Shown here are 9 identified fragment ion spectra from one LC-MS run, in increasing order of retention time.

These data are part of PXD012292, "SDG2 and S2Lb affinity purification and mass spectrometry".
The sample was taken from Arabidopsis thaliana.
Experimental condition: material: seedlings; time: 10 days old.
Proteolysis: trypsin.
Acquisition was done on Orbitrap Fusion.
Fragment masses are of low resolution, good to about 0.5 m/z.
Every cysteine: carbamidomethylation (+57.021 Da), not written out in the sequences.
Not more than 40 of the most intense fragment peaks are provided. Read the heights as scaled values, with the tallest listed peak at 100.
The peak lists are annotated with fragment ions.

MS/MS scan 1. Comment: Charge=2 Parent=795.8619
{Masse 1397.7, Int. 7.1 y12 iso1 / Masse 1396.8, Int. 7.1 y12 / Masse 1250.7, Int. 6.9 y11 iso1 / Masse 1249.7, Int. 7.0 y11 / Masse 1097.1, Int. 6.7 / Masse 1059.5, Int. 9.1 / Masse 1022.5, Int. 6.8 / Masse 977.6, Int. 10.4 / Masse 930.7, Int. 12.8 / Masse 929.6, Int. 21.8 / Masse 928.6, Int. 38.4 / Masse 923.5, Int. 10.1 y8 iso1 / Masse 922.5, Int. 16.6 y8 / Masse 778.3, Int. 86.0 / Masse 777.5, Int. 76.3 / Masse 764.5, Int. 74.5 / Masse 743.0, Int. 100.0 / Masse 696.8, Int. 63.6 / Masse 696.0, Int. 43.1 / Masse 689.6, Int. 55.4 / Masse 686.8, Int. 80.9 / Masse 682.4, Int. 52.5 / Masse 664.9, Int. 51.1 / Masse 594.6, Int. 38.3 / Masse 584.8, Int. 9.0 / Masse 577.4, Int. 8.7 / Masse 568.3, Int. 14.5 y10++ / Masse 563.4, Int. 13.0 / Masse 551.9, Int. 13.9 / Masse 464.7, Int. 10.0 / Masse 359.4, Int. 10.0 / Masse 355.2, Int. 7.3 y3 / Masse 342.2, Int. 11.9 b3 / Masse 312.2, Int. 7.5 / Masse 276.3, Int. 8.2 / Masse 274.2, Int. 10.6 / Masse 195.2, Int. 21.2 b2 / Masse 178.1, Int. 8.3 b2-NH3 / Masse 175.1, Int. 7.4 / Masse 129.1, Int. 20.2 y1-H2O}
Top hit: GHM(ox)NNVSSVM(ox)FHAK 0.90
Mods: oxidation on M3 and oxidation on M10 | Theoretical neutral mass: 1589.7079 Da | Cleavages seen: 5 of 13

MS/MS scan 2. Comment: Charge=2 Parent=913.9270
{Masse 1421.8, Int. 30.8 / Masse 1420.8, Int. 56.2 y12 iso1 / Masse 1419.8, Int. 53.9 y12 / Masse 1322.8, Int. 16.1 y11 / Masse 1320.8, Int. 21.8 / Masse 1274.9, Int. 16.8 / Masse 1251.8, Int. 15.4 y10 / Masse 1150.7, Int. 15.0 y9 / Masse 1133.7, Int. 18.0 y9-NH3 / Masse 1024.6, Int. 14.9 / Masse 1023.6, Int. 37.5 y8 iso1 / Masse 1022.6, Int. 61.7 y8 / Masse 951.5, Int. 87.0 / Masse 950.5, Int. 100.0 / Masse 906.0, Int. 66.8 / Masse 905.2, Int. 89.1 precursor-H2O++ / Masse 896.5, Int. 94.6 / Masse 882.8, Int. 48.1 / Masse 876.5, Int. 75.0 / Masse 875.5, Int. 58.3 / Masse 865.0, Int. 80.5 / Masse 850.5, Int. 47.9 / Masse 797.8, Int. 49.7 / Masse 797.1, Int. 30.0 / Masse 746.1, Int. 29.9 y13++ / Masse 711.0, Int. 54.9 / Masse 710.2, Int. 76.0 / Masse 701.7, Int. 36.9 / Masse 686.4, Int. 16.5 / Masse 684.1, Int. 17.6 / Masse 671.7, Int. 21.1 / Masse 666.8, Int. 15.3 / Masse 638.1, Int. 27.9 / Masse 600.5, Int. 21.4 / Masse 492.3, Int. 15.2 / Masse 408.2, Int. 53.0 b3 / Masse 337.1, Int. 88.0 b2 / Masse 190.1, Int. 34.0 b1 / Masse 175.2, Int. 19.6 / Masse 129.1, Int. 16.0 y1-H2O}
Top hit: (ac)-M(ox)FAPATQPQQQHEQK 0.99
Mods: acetylation on the N-terminus and oxidation on M1 | Theoretical neutral mass: 1825.8417 Da | Cleavages seen: 7 of 14

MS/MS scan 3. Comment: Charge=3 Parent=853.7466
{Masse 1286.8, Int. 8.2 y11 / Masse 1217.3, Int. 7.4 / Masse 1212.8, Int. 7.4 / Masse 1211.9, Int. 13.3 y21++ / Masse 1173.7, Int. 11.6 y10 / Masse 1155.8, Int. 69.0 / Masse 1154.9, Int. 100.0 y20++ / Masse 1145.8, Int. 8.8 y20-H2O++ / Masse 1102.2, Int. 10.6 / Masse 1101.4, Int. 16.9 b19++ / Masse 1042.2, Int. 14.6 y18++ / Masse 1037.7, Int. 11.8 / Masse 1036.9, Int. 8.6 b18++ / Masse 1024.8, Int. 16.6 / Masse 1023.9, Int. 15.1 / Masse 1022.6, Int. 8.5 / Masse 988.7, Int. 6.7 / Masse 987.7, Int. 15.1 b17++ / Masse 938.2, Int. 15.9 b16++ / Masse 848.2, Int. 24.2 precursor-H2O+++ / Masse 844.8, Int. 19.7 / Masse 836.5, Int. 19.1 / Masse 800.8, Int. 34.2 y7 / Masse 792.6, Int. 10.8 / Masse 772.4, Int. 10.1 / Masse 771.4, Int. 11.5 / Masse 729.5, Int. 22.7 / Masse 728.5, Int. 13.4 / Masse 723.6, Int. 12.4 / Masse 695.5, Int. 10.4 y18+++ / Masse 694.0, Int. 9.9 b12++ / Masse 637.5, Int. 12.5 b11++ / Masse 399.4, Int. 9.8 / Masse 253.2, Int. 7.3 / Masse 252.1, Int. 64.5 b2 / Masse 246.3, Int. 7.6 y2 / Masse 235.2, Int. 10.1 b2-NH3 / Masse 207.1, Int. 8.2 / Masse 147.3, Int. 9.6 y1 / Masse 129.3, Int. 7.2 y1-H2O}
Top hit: HNPQNCGLSQHLEDEDVVQIVK 0.99
Mods: only the fixed ones | Theoretical neutral mass: 2558.2183 Da | Cleavages seen: 12 of 21 | Protein: Developmentally-regulated G-protein 1 (DRG1, Q9LQK0)

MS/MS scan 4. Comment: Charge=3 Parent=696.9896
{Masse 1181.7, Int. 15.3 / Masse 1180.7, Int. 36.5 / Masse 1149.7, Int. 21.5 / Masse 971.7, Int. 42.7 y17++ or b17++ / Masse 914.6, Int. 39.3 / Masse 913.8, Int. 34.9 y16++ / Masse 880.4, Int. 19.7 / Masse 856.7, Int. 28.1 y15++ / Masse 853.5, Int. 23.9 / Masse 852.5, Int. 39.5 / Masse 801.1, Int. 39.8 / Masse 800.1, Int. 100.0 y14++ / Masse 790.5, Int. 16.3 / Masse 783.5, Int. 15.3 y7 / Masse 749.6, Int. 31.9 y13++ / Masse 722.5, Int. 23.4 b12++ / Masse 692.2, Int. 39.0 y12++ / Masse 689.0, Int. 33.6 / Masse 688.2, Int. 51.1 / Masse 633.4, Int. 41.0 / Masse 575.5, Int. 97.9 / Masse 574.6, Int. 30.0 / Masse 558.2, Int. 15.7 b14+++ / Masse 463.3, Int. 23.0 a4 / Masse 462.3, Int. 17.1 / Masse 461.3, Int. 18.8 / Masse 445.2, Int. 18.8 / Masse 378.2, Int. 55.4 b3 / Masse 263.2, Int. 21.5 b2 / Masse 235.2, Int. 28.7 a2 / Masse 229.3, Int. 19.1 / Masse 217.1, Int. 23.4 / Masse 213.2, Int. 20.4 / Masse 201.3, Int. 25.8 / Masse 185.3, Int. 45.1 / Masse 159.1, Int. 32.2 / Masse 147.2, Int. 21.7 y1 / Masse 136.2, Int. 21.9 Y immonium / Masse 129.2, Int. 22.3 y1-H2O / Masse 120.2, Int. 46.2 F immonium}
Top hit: FDDITDIDAYHHIDAAEK 0.90
Mods: none | Theoretical neutral mass: 2087.9436 Da | Cleavages seen: 9 of 17

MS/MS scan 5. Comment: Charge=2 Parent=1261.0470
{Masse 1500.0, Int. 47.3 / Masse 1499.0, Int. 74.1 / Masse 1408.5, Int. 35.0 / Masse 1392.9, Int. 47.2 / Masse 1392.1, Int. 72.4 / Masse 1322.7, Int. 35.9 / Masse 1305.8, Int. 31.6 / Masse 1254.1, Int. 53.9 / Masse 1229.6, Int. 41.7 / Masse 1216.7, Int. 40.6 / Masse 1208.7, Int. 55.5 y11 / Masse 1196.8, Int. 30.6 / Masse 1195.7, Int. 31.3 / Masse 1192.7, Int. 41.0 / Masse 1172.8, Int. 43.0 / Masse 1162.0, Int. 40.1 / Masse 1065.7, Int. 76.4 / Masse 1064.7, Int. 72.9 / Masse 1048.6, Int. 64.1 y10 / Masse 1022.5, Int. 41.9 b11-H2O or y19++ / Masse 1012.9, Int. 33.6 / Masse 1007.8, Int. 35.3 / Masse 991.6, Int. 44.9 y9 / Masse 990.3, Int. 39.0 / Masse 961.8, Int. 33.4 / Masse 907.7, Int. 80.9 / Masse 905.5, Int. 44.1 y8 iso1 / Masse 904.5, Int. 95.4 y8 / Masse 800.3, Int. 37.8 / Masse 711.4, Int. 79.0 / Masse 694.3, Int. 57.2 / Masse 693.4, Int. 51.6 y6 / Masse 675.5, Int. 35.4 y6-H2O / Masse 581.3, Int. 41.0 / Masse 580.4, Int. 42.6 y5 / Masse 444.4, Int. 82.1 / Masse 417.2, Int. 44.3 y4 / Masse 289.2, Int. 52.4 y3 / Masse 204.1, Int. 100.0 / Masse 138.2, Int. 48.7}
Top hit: GTDGFSGAFAECLCGSPNLYQGGR 0.90
Mods: only the fixed ones | Theoretical neutral mass: 2520.0798 Da | Cleavages seen: 8 of 23

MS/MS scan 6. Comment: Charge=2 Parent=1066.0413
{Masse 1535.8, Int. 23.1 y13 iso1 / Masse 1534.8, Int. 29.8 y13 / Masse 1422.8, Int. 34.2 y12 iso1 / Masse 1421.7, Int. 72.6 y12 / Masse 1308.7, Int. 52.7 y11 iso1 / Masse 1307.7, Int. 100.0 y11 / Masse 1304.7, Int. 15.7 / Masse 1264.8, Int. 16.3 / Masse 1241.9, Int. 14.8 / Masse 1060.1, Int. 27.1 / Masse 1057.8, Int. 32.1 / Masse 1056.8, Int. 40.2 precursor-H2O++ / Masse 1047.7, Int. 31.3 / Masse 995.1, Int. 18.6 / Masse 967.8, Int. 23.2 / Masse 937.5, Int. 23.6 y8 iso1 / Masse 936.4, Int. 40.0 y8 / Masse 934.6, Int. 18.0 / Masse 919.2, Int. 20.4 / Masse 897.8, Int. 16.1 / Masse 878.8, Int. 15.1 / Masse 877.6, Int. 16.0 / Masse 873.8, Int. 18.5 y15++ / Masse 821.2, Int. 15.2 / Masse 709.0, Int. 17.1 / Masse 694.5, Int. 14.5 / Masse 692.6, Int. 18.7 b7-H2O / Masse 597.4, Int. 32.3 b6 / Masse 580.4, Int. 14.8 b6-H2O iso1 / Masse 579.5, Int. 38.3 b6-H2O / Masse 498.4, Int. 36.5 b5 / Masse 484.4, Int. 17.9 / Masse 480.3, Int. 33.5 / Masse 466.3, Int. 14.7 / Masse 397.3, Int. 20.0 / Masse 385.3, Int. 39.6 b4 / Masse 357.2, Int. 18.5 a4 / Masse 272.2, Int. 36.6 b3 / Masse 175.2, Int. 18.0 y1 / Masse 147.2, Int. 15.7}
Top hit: TVAILVINPCNPCGNVFSR 0.90
Mods: only the fixed ones | Theoretical neutral mass: 2130.0714 Da | Cleavages seen: 8 of 18

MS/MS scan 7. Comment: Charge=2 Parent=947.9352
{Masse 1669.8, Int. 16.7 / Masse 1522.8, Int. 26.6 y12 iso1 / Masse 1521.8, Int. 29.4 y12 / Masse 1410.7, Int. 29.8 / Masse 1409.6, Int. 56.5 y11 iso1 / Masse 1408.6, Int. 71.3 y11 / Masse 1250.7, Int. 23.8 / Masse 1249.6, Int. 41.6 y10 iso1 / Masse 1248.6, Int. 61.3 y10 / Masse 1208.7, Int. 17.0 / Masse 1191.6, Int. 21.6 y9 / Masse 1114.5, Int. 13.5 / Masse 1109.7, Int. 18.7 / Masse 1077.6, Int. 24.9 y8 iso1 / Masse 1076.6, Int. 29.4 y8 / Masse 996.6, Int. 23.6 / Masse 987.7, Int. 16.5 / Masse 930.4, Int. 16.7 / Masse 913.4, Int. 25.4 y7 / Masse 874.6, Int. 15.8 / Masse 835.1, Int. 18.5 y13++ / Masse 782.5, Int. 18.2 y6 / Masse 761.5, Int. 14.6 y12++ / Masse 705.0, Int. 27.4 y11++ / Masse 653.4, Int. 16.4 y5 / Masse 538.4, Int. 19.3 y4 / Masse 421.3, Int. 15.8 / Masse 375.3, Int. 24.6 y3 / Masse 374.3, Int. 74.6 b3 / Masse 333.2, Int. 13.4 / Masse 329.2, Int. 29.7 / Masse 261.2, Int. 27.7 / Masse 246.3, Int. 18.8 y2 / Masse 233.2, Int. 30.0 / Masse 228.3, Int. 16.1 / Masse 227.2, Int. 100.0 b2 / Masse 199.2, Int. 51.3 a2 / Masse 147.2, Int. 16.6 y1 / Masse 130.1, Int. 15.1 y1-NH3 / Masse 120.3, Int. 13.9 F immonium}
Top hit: ILFLCGDYMEDYEVK 0.99
Mods: only the fixed ones | Theoretical neutral mass: 1893.8529 Da | Cleavages seen: 13 of 14

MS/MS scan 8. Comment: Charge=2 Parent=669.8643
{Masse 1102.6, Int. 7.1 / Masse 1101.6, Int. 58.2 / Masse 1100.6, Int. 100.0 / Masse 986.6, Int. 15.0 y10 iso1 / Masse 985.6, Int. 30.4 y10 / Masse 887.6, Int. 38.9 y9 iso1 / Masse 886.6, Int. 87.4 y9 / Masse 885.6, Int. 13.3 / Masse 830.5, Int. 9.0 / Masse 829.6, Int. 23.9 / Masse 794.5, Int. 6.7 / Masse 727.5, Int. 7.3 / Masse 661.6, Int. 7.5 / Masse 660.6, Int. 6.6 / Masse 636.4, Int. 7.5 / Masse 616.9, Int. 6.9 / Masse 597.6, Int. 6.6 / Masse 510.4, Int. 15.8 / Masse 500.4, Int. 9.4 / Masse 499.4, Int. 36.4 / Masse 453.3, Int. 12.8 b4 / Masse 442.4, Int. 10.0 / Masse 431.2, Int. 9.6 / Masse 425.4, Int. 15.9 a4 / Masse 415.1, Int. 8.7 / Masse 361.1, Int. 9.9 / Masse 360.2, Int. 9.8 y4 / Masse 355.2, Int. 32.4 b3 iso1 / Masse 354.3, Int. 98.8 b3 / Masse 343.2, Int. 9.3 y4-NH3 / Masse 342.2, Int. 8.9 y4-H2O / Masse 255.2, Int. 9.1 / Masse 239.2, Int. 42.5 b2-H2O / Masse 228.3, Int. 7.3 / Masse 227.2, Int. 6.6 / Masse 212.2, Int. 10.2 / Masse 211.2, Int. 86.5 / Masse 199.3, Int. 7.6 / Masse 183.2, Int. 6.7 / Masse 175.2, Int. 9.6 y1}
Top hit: QKPVERPGSGAGR 0.90
Mods: none | Theoretical neutral mass: 1337.7164 Da | Cleavages seen: 4 of 12

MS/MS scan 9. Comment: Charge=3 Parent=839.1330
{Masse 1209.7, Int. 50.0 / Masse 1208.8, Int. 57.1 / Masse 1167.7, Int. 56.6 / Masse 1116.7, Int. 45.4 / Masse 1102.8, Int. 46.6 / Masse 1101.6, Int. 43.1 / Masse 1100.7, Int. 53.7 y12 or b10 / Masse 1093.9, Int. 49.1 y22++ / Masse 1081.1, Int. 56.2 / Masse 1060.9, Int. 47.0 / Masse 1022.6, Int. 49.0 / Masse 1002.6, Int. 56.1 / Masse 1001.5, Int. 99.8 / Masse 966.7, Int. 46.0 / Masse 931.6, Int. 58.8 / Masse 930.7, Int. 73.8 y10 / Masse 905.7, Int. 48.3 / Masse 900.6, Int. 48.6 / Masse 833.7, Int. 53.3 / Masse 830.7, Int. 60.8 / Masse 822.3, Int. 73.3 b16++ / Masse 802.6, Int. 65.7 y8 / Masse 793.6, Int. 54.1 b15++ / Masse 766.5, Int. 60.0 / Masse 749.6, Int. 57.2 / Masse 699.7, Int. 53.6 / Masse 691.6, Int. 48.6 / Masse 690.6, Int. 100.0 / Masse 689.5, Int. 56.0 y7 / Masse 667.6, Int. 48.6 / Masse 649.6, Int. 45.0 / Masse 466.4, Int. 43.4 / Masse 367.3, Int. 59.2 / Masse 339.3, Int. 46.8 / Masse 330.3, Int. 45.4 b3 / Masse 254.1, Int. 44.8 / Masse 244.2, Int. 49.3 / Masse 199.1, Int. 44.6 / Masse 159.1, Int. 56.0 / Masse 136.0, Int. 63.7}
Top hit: (pyro)-QM(ox)ALAYKVPVITTVAGALATAEGIK 0.90
Mods: cyclisation to pyroglutamate on the N-terminus and oxidation on M2 | Theoretical neutral mass: 2514.3767 Da | Cleavages seen: 5 of 24